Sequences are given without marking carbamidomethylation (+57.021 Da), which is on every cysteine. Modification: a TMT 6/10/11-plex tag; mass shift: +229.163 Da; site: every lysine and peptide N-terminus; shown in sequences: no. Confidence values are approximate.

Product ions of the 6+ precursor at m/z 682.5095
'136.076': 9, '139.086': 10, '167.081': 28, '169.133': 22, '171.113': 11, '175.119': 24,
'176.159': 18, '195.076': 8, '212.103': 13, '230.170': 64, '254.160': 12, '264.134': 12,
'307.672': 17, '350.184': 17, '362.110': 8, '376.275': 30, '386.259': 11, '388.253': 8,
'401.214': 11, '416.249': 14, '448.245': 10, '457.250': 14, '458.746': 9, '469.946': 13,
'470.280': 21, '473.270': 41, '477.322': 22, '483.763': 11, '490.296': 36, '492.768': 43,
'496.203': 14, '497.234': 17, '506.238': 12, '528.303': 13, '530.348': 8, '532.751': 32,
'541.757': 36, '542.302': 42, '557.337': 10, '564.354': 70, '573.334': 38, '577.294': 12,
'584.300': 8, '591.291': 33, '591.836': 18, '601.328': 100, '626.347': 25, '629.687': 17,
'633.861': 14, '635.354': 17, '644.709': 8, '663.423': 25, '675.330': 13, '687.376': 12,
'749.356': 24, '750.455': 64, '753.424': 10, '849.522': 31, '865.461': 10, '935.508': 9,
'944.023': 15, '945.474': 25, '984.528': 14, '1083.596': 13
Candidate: WGQPPS[Phospho]PT[Phospho]PVPRPPDADPNTPSPKPLEGRPER via the M+2 peak (confidence 30%); WGQPPS[Phospho]PTPVPRPPDADPNTPS[Phospho]PKPLEGRPER via the M+2 peak (confidence 30%); WGQPPS[Phospho]PTPVPRPPDADPNT[Phospho]PSPKPLEGRPER via the M+2 peak (confidence 15%); WGQPPSPT[Phospho]PVPRPPDADPNTPS[Phospho]PKPLEGRPER via the M+2 peak (confidence 5%); anything else (confidence 20%)
These differ only in where the modification sits.
Species: Homo sapiens; Precursor neutral mass: 4089.013 Da (M+2 peak)
Fragment assignments under the best match: y1 (175.12) | y3 (401.21) | y5++ (307.67) | y10+++ (469.95) | y15+++ (635.35) | b1 (416.25) | b2 (473.27) | b3 (601.33) | y8-H2O (935.51) | y15-NH3++ (944.02) | b3-NH3 (584.30) | a1 (388.25) | a3 (573.33) | int PPS[Phospho] (362.11) | int PPDAD (496.20) | int PNTPS (497.23) | tag ion (230.17) | y10+++ M+1 (470.28)

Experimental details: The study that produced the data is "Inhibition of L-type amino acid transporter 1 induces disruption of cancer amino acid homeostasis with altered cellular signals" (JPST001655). The sample was obtained from Homo sapiens. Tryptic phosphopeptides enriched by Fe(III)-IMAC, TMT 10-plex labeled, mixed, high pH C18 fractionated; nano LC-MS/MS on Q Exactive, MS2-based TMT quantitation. Recorded for this sample: material: biliary tract cancer cells; strain: KKU-213; time: 30 min; extract: Fe(III)-IMAC phosphopeptide enrichment. Enzyme used for proteolysis: trypsin. Acquisition instrument: Q Exactive.